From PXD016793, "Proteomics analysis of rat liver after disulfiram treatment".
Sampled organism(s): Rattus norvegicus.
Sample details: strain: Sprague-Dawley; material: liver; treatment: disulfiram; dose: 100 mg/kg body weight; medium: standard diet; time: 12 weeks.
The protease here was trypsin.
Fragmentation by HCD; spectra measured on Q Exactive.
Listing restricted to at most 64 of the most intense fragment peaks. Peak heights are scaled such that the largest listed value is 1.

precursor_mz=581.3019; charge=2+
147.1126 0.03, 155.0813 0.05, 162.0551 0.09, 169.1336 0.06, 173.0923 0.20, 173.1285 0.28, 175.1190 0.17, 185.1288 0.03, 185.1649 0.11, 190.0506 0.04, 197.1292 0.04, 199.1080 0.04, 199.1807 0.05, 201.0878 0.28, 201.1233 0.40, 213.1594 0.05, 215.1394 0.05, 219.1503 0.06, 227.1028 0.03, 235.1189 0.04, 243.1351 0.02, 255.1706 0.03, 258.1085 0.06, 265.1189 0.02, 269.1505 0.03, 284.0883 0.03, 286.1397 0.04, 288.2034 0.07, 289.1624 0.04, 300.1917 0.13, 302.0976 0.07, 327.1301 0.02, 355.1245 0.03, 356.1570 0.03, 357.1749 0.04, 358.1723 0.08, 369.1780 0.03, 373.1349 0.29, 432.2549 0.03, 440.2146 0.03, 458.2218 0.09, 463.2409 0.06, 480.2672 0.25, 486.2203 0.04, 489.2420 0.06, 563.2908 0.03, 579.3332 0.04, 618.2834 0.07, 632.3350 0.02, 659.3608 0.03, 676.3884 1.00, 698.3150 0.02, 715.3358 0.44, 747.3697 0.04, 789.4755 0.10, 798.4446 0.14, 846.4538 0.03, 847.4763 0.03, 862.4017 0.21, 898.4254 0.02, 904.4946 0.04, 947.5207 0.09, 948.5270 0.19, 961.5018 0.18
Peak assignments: [(169.1336, "int(PV-CO)"), (173.0923, "a2"), (175.1190, "y1"), (197.1292, "int(PV)"), (201.0878, "b2"), (235.1189, "int(PH)"), (258.1085, "b3"), (284.0883, "int(EGD-H2O)"), (286.1397, "int(GDI)"), (302.0976, "int(EGD)"), (355.1245, "b4-H2O"), (373.1349, "b4"), (458.2218, "a5"), (463.2409, "y4-NH3"), (480.2672, "y4"), (486.2203, "b5"), (579.3332, "y5"), (659.3608, "y6-NH3"), (676.3884, "y6"), (789.4755, "y7"), (904.4946, "y8")]
Peptide: AEGDIPVPHAR
Confidence: 0.98
Elemental formula: C50H80N16O16 | Monoisotopic mass: 1160.5938 Da | Precursor error: -3.9 ppm | Bonds covered: 7 of 10 | Protein's organism: Rattus norvegicus | Neutral mass: 1160.589 Da | Termini: one end was not made by the enzyme | Order not fixed by the main ion series: A1-E2, P8-A10
Probably co-isolated: SLVFPEAENR (2+), giving b2 201.1233, y2 289.1624, b3 300.1917, y4 489.2420, y5 618.2834, y6 715.3358, y7 862.4017